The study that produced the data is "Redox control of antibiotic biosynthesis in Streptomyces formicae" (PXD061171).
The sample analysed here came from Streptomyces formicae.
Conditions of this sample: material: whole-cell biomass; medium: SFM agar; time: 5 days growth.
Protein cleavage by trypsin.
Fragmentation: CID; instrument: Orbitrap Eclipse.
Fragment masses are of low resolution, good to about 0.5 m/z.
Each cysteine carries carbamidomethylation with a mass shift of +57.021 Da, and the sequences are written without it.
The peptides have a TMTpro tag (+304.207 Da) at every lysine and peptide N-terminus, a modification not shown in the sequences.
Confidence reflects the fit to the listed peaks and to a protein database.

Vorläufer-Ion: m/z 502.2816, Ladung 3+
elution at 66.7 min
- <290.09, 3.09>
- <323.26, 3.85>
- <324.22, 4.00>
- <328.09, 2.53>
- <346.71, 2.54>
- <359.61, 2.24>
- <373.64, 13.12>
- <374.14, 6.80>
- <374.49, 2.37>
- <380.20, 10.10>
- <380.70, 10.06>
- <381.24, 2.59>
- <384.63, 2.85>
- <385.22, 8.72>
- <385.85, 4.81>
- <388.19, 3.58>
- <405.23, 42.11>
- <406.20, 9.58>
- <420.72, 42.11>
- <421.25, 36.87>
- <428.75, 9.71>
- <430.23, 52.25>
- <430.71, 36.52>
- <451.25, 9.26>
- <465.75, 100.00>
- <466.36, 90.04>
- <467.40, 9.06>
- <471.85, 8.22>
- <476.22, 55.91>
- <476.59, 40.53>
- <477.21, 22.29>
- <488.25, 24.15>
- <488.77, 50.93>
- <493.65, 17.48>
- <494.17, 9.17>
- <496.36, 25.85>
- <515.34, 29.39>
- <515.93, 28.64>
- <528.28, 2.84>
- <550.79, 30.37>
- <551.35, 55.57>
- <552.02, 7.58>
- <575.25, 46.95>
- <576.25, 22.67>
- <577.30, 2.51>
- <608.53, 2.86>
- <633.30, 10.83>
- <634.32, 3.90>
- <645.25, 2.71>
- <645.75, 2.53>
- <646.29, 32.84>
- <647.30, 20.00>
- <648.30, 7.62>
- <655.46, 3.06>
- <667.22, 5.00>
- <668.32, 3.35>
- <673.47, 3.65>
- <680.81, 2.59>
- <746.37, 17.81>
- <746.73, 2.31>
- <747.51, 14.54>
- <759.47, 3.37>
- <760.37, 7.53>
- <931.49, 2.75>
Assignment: DGGVIIAVADDR
Confidence: firm
Chemical formula: C58[13C]7H110N16[15N]2O22 | Protein match: YCII-related domain-containing protein (KY5_7083c, A0A291QK68) | Species: Streptomyces formicae | Neutral mass: 1503.823 Da
Fragment matches: y2 = 290.09; y7²⁺ = 380.20; y3-NH3 = 388.19; y3 = 405.23; y3+i = 406.20; b6-H2O²⁺ = 421.25; b6²⁺ = 430.23; b7²⁺ = 465.75; y4 = 476.22; prec-H2O³⁺ = 496.36; b9²⁺ = 550.79; y5 = 575.25; y5+i = 576.25; b10²⁺ = 608.53; b4 = 633.30; b4+i = 634.32; y6 = 646.29; b5 = 746.37; y7 = 759.47